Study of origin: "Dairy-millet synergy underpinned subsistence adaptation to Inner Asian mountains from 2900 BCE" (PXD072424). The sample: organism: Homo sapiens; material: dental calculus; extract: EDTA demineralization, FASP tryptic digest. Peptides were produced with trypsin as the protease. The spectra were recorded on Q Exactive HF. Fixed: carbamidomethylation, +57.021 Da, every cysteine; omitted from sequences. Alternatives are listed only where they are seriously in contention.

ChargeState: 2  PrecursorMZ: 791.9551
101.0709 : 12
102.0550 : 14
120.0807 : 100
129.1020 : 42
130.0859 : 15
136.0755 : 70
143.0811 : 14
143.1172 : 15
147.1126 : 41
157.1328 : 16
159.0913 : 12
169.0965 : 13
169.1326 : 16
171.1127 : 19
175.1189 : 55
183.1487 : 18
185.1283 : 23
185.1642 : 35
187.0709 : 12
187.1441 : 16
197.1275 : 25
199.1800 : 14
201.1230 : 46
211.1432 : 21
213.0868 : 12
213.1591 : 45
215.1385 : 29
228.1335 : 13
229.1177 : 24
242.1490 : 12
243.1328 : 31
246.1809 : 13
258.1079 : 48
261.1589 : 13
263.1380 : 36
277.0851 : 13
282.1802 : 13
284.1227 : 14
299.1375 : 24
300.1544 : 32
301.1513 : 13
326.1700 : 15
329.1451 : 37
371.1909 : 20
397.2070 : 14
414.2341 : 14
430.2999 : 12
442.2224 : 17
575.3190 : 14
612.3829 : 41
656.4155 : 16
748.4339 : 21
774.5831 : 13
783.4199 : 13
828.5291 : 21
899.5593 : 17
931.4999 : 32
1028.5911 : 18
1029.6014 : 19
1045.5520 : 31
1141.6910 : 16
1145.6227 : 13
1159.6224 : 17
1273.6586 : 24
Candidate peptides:
- AADALLEAGVEIAIVK | high
PTMs: none
Calculated mass: 1581.8978 Da
Error: -1.3 ppm
Intensity explained: 25%
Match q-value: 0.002
Fragment matches:
imm(E): 102.0550
y1-H2O: 129.1020
y1-NH3: 130.0859
b2: 143.0811
y1: 147.1126
y2: 246.1809
b3: 258.1079
a4: 301.1513
b4: 329.1451
a5: 414.2341
y4: 430.2999
b5: 442.2224
y8: 828.5291
y9: 899.5593
y10: 1028.5911
y10 M+1: 1029.6014
y11: 1141.6910